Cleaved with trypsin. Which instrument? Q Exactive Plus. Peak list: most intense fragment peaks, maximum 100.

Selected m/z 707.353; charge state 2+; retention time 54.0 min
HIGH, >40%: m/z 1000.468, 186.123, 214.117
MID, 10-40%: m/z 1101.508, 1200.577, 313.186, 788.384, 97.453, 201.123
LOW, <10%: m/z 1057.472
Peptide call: NVVTPDEANEAVR (0.90)
Formula: C58H96N18O23 | Calculated monoisotopic mass: 1412.6896 Da | Explained intensity: 94% | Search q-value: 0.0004 | Species: Plasmodium berghei | Measured neutral mass: 1412.691 Da
What each peak is: a2 at 186.12, int VT at 201.12, b2 at 214.12, b3 at 313.19, y7 at 788.38, y9 at 1000.47, y10 at 1101.51, y11 at 1200.58